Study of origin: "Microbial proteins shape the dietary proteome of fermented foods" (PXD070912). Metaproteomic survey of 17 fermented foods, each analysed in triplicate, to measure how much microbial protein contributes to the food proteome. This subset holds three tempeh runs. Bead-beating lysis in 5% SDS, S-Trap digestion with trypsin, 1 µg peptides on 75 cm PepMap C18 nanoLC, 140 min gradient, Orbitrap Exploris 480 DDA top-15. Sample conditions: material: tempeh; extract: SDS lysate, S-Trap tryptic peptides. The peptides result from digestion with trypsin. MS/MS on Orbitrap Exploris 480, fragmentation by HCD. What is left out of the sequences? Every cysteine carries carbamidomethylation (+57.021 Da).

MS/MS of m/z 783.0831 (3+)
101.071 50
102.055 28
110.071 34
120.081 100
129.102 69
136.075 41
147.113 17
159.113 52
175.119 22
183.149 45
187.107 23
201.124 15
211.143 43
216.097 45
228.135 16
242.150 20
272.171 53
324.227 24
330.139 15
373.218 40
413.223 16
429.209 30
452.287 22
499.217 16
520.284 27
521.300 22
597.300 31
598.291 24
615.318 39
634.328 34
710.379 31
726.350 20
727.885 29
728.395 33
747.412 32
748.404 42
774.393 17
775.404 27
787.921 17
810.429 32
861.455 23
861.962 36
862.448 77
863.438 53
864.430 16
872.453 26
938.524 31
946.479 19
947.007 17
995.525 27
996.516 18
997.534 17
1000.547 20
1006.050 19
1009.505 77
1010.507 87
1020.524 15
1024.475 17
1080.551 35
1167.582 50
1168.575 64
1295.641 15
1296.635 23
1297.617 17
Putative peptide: SVSQNVLPLLQ(+0.98)SAFDLNFTPR
Reliability: 75%
Alternative assignments: SVSQNVLPLLQSAFDLNFTPR selected as M+1, probability 20%
A deamidated peptide is hard to tell from a heavier isotope of the unmodified one.
Ions assigned for the leading candidate:
101.071 50 imm Q
102.055 28 ?
110.071 34 ?
120.081 100 imm F
129.102 69 ?
136.075 41 ?
147.113 17 ?
159.113 52 a2
175.119 22 y1
183.149 45 internal LP-CO
187.107 23 b2
201.124 15 ?
211.143 43 internal LP
216.097 45 internal SQ
228.135 16 internal LN
242.150 20 ?
272.171 53 y2
324.227 24 internal LPL
330.139 15 internal SQN
373.218 40 y3
413.223 16 ?
429.209 30 internal VSQN
452.287 22 ?
499.217 16 b5-NH3
520.284 27 y4
521.300 22 ?
597.300 31 b6-H2O
598.291 24 b6-NH3
615.318 39 b6
634.328 34 y5
710.379 31 b7-H2O
726.350 20 ?
727.885 29 ?
728.395 33 b7
747.412 32 y6
748.404 42 ?
774.393 17 ?
775.404 27 ?
787.921 17 ?
810.429 32 y14²⁺
861.455 23 ?
861.962 36 ?
862.448 77 y7
863.438 53 ?
864.430 16 ?
872.453 26 ?
938.524 31 b9
946.479 19 ?
947.007 17 ?
995.525 27 ?
996.516 18 ?
997.534 17 ?
1000.547 20 ?
1006.050 19 ?
1009.505 77 y8
1010.507 87 y8+i
1020.524 15 ?
1024.475 17 ?
1080.551 35 y9
1167.582 50 y10
1168.575 64 ?
1295.641 15 ?
1296.635 23 y11
1297.617 17 ?